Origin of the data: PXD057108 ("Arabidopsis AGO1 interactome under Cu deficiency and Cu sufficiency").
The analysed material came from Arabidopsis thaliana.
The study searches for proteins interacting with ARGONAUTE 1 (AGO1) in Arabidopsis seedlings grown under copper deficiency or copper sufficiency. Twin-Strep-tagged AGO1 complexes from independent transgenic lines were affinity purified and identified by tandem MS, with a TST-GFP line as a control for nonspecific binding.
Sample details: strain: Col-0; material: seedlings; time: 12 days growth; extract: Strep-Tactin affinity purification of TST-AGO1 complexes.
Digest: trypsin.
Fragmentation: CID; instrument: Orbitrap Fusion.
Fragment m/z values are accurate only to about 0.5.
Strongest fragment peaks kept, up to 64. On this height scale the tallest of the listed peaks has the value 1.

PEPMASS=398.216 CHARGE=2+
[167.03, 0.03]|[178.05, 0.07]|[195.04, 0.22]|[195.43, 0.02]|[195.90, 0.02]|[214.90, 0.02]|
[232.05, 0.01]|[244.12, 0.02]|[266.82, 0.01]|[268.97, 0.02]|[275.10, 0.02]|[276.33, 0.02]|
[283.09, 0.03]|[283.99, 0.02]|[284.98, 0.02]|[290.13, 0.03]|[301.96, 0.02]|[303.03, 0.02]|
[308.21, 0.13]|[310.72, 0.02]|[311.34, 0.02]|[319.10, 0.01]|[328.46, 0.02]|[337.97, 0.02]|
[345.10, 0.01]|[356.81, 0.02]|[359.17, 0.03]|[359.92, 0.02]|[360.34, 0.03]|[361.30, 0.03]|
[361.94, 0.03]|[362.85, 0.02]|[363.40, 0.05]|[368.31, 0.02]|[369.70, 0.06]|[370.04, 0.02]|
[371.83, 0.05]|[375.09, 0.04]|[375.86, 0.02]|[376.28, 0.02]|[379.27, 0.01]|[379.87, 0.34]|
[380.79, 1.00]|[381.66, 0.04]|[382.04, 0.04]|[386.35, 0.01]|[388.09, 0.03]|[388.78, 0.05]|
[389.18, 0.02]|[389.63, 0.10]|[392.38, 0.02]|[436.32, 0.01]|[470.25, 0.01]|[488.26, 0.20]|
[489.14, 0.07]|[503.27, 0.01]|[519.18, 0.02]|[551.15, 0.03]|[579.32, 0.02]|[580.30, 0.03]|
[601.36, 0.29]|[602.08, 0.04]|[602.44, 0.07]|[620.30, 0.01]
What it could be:
#1 GHLQQGR, probability 99%
Mods: none; Elemental formula: C32H54N14O10; Bond coverage: 3 of 6; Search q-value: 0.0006; Observed mass: 794.417 Da
Annotation: 167.03 a2, 195.04 b2, 290.13 b3-H2O, 308.21 b3, 360.34 y3, 488.26 y4, 489.14 y4 isotope, 601.36 y5